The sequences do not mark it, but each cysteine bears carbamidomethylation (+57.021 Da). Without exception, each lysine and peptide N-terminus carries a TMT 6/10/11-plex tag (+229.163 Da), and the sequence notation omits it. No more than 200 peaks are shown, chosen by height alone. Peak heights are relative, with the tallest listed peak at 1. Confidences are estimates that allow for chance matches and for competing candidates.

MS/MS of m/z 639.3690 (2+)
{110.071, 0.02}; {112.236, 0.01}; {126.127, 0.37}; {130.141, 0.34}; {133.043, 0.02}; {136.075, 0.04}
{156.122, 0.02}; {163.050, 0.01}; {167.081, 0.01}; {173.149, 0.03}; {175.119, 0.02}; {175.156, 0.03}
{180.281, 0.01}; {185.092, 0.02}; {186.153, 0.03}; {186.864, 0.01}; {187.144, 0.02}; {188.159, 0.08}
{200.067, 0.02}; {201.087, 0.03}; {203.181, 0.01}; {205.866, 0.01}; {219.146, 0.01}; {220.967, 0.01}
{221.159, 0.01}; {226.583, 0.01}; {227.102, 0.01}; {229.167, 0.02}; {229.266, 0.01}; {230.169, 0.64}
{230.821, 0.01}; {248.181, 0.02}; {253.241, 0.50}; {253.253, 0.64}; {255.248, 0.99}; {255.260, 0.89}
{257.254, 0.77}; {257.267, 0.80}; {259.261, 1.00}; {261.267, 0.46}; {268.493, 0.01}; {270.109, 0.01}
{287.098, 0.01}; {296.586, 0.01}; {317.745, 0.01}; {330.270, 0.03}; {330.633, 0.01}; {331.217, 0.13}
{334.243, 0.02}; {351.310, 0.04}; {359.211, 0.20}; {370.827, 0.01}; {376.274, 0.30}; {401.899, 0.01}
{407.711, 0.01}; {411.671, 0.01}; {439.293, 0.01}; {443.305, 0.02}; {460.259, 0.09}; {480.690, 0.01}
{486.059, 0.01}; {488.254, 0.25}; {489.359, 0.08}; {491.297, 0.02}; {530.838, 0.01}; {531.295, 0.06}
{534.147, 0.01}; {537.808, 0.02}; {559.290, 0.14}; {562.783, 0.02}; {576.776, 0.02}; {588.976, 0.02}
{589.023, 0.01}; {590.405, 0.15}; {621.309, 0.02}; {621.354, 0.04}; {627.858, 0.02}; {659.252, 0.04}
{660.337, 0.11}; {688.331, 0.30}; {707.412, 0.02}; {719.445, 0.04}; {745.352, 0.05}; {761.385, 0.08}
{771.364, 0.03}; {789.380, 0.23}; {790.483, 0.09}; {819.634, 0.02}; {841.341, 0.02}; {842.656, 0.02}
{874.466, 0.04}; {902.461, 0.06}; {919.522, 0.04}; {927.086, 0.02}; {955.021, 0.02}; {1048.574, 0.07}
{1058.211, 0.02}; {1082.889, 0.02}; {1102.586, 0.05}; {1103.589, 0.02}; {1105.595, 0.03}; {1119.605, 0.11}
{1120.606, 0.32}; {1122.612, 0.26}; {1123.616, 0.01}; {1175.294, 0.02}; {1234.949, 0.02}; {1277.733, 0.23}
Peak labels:
ion	m/z
y1 +K	376.274
y2 +L	489.359
y3 +T	590.405
y4 +E	719.445
y5 +A	790.483
y6 +E	919.522
b1 +E	359.211
b2 +E	488.254
b3 +A	559.290
b4 +E	688.331
b5 +T	789.380
b6 +L	902.461
b5-H2O	771.364
a1	331.217
a2	460.259
a3	531.295
a4	660.337
a5	761.385
a6	874.466
p	1277.733
cleaved tag	230.169
reporter	126.127
reporter	130.141
Top hit: EEAETLK
Conf.: 0.99
Mods: only the fixed ones | Chemical formula: C50[13C]8H98N10[15N]2O19 | Calculated monoisotopic mass: 1276.7280 Da | Share of listed intensity explained: 32% | Bonds covered: 6 of 6 | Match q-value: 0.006 | Organism: Mytilus galloprovincialis | Residues whose order the peaks leave open: none

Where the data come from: Sample organism: Mytilus galloprovincialis. The sample: material: oocytes; multiplexed conditions: seawater control, DMSO 1.5 M, ethylene glycol 1.5 M, each cryoprotectant with flash freezing or monitored slow freezing; fraction: 1. Protein digestion was performed with trypsin. Instrument | LTQ Orbitrap Elite.